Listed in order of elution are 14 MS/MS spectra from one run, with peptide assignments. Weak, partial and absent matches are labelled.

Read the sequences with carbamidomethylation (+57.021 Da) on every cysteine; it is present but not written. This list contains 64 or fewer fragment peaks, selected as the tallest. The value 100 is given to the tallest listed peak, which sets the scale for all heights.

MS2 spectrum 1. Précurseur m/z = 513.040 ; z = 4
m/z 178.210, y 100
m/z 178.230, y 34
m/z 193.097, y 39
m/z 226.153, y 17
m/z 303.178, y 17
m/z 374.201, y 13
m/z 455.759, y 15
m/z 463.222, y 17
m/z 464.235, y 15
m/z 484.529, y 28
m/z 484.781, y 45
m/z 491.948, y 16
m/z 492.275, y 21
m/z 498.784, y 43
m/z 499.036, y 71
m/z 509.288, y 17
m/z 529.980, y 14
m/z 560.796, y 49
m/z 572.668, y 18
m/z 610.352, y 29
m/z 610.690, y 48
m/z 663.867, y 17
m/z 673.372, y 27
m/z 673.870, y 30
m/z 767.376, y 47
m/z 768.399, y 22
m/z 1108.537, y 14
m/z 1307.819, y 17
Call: GYK[GG]IKPKPQKPTHEQR [65%]; alternatively GYKIK[GG]PKPQKPTHEQR [20%]; alternatively other [15%]
The doubt is over which residue is modified.
Species: Homo sapiens
Identified fragments under the best match:
193.097 → a2
303.178 → y2
374.201 → y9+++
463.222 → b3
491.948 → y12+++
498.784 → y15++++
499.036 → y15++++ isotope
560.796 → y9++
610.352 → y14+++
610.690 → y14+++ isotope
673.372 → y11++
673.870 → y11++ isotope
767.376 → y6

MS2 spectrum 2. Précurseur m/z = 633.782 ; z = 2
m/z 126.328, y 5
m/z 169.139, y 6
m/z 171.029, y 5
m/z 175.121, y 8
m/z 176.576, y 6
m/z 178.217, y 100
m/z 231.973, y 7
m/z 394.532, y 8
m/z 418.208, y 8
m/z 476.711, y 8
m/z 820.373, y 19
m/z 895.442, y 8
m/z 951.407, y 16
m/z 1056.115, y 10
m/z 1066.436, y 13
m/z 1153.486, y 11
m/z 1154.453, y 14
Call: ISDMCK[GG]ENR [99%]
Chemical formula: C48H83N17O19S2
Matched intensity: 30%
Bond coverage: 6 of 8
Species: Homo sapiens
Identified fragments:
175.121 → y1
418.208 → y3
820.373 → y5
951.407 → y6
1066.436 → y7
1153.486 → y8

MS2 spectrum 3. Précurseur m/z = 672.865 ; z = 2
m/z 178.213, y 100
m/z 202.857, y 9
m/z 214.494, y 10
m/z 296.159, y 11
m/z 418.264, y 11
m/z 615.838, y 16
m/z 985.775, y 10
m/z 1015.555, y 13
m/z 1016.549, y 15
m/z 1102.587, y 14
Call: K[GG]SNQQNLGTIK [90%]
Chemical formula: C55H97N19O20
Matched intensity: 26%
Bond coverage: 3 of 10
Species: Homo sapiens
Identified fragments:
418.264 → y4
1015.555 → y9
1016.549 → y9 isotope
1102.587 → y10

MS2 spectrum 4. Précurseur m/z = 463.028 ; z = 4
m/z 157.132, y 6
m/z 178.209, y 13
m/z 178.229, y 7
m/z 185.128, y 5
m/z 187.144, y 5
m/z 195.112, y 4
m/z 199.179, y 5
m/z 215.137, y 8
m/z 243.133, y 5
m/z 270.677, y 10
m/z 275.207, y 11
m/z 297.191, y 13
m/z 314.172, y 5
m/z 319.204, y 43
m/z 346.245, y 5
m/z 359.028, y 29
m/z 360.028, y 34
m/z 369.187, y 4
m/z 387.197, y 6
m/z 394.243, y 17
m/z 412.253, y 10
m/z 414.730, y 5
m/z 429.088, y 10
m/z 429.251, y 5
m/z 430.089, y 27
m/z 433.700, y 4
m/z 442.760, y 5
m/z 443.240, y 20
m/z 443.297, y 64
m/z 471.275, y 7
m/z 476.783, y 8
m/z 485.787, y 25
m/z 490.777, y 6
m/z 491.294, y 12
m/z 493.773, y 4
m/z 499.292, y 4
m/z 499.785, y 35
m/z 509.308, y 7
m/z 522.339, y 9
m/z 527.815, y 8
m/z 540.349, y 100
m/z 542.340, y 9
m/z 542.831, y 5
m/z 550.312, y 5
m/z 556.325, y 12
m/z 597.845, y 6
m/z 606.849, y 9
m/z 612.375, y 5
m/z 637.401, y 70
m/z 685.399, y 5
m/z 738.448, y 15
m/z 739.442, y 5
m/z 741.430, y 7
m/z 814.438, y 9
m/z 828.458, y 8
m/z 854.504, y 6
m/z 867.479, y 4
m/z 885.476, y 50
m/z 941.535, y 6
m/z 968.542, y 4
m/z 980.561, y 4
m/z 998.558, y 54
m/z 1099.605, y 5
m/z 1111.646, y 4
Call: GSK[GG]GKLEAIITPPPAKK [95%]
Chemical formula: C83H145N23O24
Matched intensity: 68%
Bond coverage: 11 of 16
Species: Homo sapiens
Identified fragments:
157.132 → internal AI-CO
185.128 → internal AI
187.144 → internal IT-CO
195.112 → internal PP
215.137 → internal IT
243.133 → internal LE
270.677 → y5++
275.207 → y2
297.191 → internal PAK
314.172 → internal LEA
319.204 → y6++
346.245 → y3
369.187 → b3-H2O
387.197 → b3
394.243 → internal PPAK
443.240 → b8++
443.297 → y4
490.777 → b9-H2O++
491.294 → internal PPPAK
499.785 → b9++
540.349 → y5
556.325 → b10++
597.845 → b11-H2O++
606.849 → b11++
637.401 → y6
685.399 → b6
738.448 → y7
814.438 → b7
885.476 → b8
998.558 → b9
1111.646 → b10

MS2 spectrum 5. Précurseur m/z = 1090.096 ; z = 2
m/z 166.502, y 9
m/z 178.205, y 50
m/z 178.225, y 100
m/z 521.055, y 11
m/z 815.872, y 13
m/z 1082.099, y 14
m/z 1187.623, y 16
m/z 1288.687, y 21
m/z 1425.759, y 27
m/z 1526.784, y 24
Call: GAIQLGITHTVGSLSTK[GG]PER [60%]; alternatively other [40%]
Identified fragments:
1187.623 → y10
1288.687 → y11
1425.759 → y12
1526.784 → y13

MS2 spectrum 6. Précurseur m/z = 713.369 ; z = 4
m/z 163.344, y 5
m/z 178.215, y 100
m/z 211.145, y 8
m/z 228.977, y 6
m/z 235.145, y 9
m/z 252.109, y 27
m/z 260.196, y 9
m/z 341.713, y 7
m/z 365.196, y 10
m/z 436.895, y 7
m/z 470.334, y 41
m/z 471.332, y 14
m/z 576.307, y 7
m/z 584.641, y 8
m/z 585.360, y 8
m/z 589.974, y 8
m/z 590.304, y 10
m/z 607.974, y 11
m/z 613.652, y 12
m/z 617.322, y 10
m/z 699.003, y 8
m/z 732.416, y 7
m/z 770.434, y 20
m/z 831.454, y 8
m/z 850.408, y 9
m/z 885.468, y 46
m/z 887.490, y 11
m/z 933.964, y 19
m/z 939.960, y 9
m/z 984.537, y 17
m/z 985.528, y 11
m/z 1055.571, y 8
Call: NHLTQFSPHFK[GG]SGSLAVDNADPILK [90%]
Chemical formula: C127H196N36O39
Matched intensity: 44%
Bond coverage: 9 of 24
Species: Homo sapiens
Identified fragments:
211.145 → internal PI
252.109 → b2
260.196 → y2
365.196 → b3
470.334 → y4
585.360 → y5
770.434 → y7
885.468 → y8
933.964 → b16++
984.537 → y9
1055.571 → y10

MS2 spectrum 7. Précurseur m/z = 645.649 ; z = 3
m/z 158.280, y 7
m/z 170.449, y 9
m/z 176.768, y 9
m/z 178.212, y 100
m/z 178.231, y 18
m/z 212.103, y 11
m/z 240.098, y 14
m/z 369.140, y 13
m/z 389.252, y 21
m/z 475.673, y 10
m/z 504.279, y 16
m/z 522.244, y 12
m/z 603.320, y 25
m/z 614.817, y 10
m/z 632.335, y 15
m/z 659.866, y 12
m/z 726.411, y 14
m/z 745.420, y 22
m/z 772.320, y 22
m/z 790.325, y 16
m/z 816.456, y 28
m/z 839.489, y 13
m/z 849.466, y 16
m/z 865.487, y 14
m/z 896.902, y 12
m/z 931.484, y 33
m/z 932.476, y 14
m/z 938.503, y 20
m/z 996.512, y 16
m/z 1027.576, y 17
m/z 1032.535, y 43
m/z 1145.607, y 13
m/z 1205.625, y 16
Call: QQEMMAALTDAIQDK[GG]K [90%]; alternatively QQEMMAALTDAIQDKK[GG] [5%]
The doubt is over which residue is modified.
Chemical formula: C79H135N23O29S2
Matched intensity: 40%
Bond coverage: 8 of 15
Species: Homo sapiens
Identified fragments under the best match:
240.098 → b2-NH3
369.140 → b3-NH3
389.252 → y2
504.279 → y3
632.335 → y4
745.420 → y5
772.320 → b7-H2O
790.325 → b7
816.456 → y6
931.484 → y7
1032.535 → y8
1145.607 → y9

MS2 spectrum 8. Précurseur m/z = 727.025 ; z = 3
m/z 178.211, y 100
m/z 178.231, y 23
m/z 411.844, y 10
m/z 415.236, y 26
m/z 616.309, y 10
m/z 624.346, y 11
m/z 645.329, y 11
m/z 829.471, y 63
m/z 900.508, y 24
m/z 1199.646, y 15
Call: YNSSVNEWAEVAPMLK[GG]AR [60%]; alternatively other [40%]
Identified fragments:
415.236 → y6++
829.471 → y6
900.508 → y7
1199.646 → y10

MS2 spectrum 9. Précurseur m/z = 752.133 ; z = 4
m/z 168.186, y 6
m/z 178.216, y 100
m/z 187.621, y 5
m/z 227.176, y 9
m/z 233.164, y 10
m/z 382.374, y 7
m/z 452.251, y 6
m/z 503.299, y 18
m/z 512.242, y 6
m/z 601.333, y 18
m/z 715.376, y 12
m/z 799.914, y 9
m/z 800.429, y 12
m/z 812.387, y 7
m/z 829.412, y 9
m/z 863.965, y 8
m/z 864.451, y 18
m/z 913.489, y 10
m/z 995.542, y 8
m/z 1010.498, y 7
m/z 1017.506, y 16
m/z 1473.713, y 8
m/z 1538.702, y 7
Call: FIK[GG]PLSNAYHELAQVYSTNNPSELR [90%]
Chemical formula: C134H205N37O42
Matched intensity: 37%
Bond coverage: 8 of 24
Species: Homo sapiens
Identified fragments:
233.164 → a2
503.299 → b3
601.333 → y5
715.376 → y6
799.914 → b13++
812.387 → y7-NH3
829.412 → y7
863.965 → b14++
913.489 → b15++
1017.506 → y9

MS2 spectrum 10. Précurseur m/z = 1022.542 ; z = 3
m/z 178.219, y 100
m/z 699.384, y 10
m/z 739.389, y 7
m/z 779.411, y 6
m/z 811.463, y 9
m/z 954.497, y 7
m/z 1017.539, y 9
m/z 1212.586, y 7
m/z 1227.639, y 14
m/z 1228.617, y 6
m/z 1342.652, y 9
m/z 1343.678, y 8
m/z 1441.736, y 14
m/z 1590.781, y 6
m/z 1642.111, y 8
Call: GERLELLIDKTENLVDSSVTFK[GG]TTSR [60%]; alternatively other [40%]
Identified fragments:
699.384 → b12++
811.463 → b7
954.497 → y7
1227.639 → y10
1342.652 → y11
1343.678 → b23-NH3++
1441.736 → y12

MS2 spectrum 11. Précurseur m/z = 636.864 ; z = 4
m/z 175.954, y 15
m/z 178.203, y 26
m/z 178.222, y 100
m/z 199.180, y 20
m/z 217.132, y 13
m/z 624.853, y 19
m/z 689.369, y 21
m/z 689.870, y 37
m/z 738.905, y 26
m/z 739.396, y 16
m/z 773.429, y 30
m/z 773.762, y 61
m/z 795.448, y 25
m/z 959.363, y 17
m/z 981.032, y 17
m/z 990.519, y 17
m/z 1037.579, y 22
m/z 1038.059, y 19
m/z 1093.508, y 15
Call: LIPFLEK[GG]LVELNEDVRPHIR [90%]
Chemical formula: C116H190N32O32
Matched intensity: 46%
Bond coverage: 7 of 19
Species: Homo sapiens
Identified fragments:
199.180 → a2
624.853 → y10++
689.369 → y11++
738.905 → y12++
773.429 → y18+++
773.762 → y18+++ isotope
795.448 → y13++
981.032 → y15++
1037.579 → y16++

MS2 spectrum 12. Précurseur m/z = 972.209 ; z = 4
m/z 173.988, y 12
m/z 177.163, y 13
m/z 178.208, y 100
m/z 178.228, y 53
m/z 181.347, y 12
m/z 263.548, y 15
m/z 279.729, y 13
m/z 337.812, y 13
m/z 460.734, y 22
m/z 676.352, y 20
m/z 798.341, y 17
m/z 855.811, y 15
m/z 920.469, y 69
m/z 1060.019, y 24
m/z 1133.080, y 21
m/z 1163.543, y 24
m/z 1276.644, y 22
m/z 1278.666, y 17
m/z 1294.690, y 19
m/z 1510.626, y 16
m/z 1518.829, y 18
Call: SKDEEADNDNYEVLFNLEELK[GG]LDQPFIDCIR [35%]; alternatively SK[GG]DEEADNDNYEVLFNLEELKLDQPFIDCIR [25%]; alternatively other [40%]
The doubt is over which residue is modified.
Identified fragments under the best match:
460.734 → y7++
676.352 → y5
920.469 → y7
1163.543 → y9
1276.644 → y10

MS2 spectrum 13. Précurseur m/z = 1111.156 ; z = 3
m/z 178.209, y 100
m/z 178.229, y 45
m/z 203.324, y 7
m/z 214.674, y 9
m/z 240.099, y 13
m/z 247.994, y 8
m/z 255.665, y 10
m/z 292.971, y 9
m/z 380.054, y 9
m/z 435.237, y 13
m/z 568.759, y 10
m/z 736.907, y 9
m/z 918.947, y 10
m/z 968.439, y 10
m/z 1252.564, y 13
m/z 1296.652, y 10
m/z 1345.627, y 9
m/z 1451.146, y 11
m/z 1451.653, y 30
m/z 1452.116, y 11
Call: [Acetyl]-MEQPGQDPTSDDVMDSFLEK[GG]FQSQPYR [60%]; alternatively other [40%]
Identified fragments:
435.237 → y3
1252.564 → y20++
1296.652 → y9
1451.146 → y24++
1451.653 → y24++ isotope

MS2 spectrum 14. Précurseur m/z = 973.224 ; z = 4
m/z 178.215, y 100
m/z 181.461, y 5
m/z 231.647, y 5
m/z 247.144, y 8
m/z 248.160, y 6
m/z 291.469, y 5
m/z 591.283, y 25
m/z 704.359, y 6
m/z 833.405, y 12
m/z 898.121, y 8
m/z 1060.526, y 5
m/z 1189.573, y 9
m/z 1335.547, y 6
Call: VFVGGLSPDTSEEQIKEYFGAFGEIENIELPMDTK [60%]; alternatively other [40%]
Identified fragments:
247.144 → b2
248.160 → y2
591.283 → y5
704.359 → y6
833.405 → y7
1060.526 → b11
1189.573 → b12

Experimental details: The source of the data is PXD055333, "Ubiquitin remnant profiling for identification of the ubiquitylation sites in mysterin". The analysed material came from Homo sapiens. Proteins were digested with trypsin. Acquisition: HCD on Orbitrap Fusion Lumos.